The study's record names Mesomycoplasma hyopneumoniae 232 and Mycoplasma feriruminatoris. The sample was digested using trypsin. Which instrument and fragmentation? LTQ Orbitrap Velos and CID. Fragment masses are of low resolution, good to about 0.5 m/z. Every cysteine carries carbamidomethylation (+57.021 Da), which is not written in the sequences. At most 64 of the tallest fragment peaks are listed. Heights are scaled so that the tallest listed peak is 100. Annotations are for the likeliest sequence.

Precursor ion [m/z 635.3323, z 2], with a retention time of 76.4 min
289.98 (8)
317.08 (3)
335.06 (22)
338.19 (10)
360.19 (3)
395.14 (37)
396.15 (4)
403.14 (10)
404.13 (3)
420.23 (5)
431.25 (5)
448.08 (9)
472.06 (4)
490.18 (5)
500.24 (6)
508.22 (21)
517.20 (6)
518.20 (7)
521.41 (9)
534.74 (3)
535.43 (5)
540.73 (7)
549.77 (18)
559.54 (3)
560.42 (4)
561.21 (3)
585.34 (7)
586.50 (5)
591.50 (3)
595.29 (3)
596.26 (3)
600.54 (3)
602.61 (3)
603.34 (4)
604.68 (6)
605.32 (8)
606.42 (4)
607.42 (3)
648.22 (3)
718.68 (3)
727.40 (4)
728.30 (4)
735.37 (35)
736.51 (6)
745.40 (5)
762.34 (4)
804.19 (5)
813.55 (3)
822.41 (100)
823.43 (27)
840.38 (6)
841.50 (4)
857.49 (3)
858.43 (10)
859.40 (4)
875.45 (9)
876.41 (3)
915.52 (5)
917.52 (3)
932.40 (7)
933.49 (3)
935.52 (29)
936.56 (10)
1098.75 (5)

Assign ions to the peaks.
822.41 = y7; 395.14 = y3; 735.37 = y6; 935.52 = y8; 823.43 = y7 13C; 335.06 = b3; 508.22 = y4; 549.77 = y9^2; 858.43 = b8-NH3; 936.56 = y8 13C; 338.19 = y2; 448.08 = b4; 875.45 = b8; 605.32 = y5-NH3; 932.40 = b9; 518.20 = b5-NH3; 736.51 = y6 13C; 517.20 = b5-H2O; 431.25 = b4-NH3; 490.18 = y4-H2O; 420.23 = a4; 606.42 = y5-NH3 13C; 859.40 = b8-NH3 13C; 762.34 = b7; 396.15 = y3 13C; 857.49 = b8-H2O; 317.08 = b3-H2O; 876.41 = b8 13C; 648.22 = b6; 933.49 = b9 13C; 917.52 = y8-H2O

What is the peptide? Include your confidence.
  GNYLSLNIGYR (0.99)

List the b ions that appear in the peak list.
b3, b4, b6, b7, b8 and b9.

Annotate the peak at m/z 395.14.
The identity of the m/z 395.14 peak is y3: the last 3 residues (GYR), charge 1+.